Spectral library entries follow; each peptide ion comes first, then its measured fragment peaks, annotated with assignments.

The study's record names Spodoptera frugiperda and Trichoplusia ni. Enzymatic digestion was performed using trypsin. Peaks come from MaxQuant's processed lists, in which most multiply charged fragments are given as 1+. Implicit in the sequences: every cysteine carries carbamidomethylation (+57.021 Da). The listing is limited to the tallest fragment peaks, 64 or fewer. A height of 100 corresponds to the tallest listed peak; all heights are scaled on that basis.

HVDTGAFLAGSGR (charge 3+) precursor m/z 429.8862
447.231 | 100 y5
120.081 | 93 imm. F
199.181 | 81
376.194 | 71 y4
631.341 | 69
581.268 | 59 b6
728.335 | 41 b7
744.425 | 29
516.314 | 22
560.315 | 22 y6
275.171 | 21
110.072 | 21 imm. H
237.135 | 19 b2
258.145 | 17
386.203 | 17
700.341 | 16 a7
209.140 | 14 a2
553.273 | 14 a6
357.178 | 14
175.119 | 13 y1
510.231 | 12 b5
227.175 | 12
129.102 | 11
201.123 | 11
215.114 | 11 y2-17
229.118 | 11
158.093 | 11 y1-17
385.220 | 10
257.161 | 9
257.125 | 8
319.172 | 8 y3
614.315 | 7
147.113 | 7
629.267 | 7
342.203 | 7
359.168 | 6 y4-17
403.230 | 6
233.165 | 6
482.198 | 6
563.258 | 6 b6-18
334.149 | 6 b3-18
352.162 | 5 b3
242.150 | 5 int(LAG)
157.134 | 5 int(LA-28)
302.146 | 5 y3-17
710.323 | 5 b7-18
129.066 | 4 int(GA)
341.155 | 4
239.114 | 4
185.129 | 4 int(LA)
232.141 | 4 y2
200.140 | 4
485.236 | 4
492.216 | 4 b5-18
130.087 | 4
368.193 | 3
374.204 | 3
239.150 | 3
453.208 | 3 b4
841.419 | 3 b8
172.108 | 3
112.087 | 3 imm. R-17
240.134 | 3
115.087 | 3
Match probability: 99%

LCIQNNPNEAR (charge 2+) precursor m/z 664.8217
274.122 | 100 b2
586.294 | 70 y5
1055.523 | 68 y9
131.118 | 63
942.438 | 59 y8
814.379 | 56 y7
246.127 | 48 a2
246.156 | 30 y2
110.072 | 26
275.103 | 26
257.096 | 26
925.414 | 25 y8-17
700.337 | 25 y6
175.119 | 23 y1
185.165 | 18
129.102 | 18
147.113 | 14
296.196 | 13
133.043 | 11 imm. C(cam)
157.133 | 11
259.155 | 11
924.428 | 11 y8-18
183.113 | 11
569.270 | 10 y5-17
346.143 | 10
375.201 | 9 y3
130.086 | 9
276.154 | 9
387.206 | 8 b3
797.350 | 8 y7-17
261.156 | 8
242.150 | 8 int(IQ)
402.180 | 7 int(CIQ)
237.135 | 7
1020.483 | 7
683.311 | 7 y6-17
593.320 | 7
213.160 | 7
912.451 | 7
1038.497 | 7 y9-17
897.385 | 6
243.109 | 6 int(QN)
209.140 | 6
408.192 | 6
621.314 | 6
341.145 | 5 int(PNE)
953.409 | 5
225.098 | 5
212.103 | 5 int(NP)
492.255 | 5
647.329 | 5
334.186 | 5
453.208 | 5
326.118 | 5
318.145 | 5
165.069 | 5
996.451 | 4
356.190 | 4 int(IQN)
169.133 | 4
232.111 | 4
472.215 | 4 y4-17
226.083 | 4
412.180 | 4 int(PNEA)
136.076 | 4
Match probability: 99%

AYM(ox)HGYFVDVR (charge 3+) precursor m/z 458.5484
120.081 | 100 imm. F
274.187 | 81 y2
129.102 | 55
136.076 | 50 imm. Y
998.472 | 32
175.119 | 28 y1
115.087 | 26
233.165 | 24
110.072 | 17 imm. H
207.112 | 14 a2
389.214 | 14 y3
191.118 | 13
670.338 | 13
753.375 | 12
261.158 | 11
855.435 | 10 y7
147.113 | 10
143.081 | 10
201.087 | 10
235.120 | 9
901.419 | 9
711.291 | 9
647.292 | 8
219.149 | 8
153.102 | 8
992.491 | 7 y8
219.113 | 7
185.165 | 7
215.139 | 7
488.284 | 6 y4
130.086 | 6
1126.568 | 6
243.133 | 6
181.097 | 6
221.105 | 6
635.349 | 6 y5
158.092 | 6 y1-17
234.145 | 5
582.846 | 5
201.066 | 5
314.171 | 5 int(VDV)
651.272 | 5
522.268 | 5
701.335 | 5
394.173 | 5
187.144 | 5
183.056 | 5
255.144 | 5
607.339 | 5
228.170 | 5
285.102 | 4 int(M(ox)H)
245.096 | 4
764.359 | 4
230.081 | 4
632.380 | 4
232.140 | 4
669.336 | 4
456.293 | 4
195.088 | 4 int(HG)
634.249 | 4
173.092 | 4
713.367 | 4
817.368 | 3
187.108 | 3
Match probability: 99%